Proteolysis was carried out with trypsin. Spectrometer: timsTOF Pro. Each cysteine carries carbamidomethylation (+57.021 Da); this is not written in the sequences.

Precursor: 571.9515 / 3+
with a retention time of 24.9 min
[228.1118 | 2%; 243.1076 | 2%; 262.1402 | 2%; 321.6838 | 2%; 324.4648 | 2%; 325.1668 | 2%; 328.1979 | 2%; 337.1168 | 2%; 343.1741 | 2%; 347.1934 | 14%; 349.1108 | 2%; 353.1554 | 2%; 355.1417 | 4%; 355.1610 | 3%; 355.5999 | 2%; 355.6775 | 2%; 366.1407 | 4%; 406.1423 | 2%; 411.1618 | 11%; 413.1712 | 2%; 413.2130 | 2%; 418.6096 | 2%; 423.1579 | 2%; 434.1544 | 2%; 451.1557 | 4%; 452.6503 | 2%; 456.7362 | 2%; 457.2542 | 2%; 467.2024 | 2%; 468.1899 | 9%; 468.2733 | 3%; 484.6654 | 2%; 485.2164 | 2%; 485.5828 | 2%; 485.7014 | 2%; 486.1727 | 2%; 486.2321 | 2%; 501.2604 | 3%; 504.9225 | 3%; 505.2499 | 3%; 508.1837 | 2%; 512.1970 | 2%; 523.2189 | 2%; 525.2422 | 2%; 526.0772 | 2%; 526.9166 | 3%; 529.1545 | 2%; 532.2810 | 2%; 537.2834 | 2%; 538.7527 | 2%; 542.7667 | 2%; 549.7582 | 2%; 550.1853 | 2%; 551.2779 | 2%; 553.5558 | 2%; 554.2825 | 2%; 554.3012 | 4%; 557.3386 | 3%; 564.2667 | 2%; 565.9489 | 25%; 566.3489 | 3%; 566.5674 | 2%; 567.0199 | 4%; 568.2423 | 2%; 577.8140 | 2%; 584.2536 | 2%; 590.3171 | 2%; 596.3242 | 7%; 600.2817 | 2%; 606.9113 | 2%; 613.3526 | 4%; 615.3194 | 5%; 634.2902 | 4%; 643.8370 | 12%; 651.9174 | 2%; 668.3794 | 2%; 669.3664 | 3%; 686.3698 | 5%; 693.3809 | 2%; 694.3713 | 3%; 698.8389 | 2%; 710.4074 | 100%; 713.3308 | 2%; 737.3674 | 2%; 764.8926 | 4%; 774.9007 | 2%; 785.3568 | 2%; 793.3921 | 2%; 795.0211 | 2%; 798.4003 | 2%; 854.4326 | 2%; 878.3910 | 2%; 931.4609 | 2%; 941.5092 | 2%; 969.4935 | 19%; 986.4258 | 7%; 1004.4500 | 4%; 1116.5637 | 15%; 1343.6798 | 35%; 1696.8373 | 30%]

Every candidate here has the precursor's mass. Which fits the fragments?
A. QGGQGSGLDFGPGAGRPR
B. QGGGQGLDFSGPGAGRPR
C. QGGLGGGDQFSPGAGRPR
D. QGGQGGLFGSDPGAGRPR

Pick D, QGGQGGLFGSDPGAGRPR. Number of matched b and y ions: 8 for A, 12 for B, 7 for C and 14 for D.

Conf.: firm
Labelled peaks:
b3	243.1076
y7-NH3++	347.1934
b4-H2O	353.1554
b5-NH3	411.1618
y8++	413.2130
y9++	456.7362
b6-H2O	467.2024
b6-NH3	468.1899
y4-NH3	468.2733
b6	485.2164
parent-H2O+++	565.9489
y6-NH3	596.3242
y6	613.3526
y12++	615.3194
y13++	643.8370
y7-NH3	693.3809
y7	710.4074
b16-NH3++	713.3308
y16++	764.8926
b9-NH3	785.3568
y17++	793.3921
y10	969.4935
b11-H2O	986.4258
b11	1004.4500
y11	1116.5637
y14	1343.6798